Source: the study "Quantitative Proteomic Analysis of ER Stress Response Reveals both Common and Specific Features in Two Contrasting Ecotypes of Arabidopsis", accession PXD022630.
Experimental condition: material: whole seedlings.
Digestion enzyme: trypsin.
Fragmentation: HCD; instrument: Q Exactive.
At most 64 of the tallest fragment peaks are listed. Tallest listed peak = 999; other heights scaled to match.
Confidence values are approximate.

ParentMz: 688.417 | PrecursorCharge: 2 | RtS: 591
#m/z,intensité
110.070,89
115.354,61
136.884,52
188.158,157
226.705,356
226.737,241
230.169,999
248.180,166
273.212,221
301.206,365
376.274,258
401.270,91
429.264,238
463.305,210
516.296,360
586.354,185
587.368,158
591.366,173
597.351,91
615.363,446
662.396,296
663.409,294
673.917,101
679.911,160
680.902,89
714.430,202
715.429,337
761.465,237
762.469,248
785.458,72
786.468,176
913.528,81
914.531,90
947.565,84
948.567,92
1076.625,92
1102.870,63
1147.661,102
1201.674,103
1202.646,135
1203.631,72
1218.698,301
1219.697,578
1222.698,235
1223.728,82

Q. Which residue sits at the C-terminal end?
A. K (lysine).

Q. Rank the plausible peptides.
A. (+229.16)-AQSVVAQSK(+229.16)
Reliability: very strong

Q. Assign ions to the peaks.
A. 376.274: y1 | 463.305: y2 | 591.366: y3 | 662.396: y4 | 761.465: y5 | 947.565: y7 | 301.206: b1 | 429.264: b2 | 516.296: b3 | 615.363: b4 | 714.430: b5 | 913.528: b7 | 597.351: b4-H2O | 273.212: a1 | 401.270: a2 | 587.368: a4 | 230.169: whole tag | 914.531: b7 isotope | 948.567: y7 isotope

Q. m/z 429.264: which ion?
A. You are looking at b2 at m/z 429.264, which corresponds to the first 2 residues (AQ), charge 1+.

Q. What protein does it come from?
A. Protein LOW PSII ACCUMULATION 1, chloroplastic (LPA1, Q9SRY4), residues 370 to 378; number of other genes with the same peptide: 2.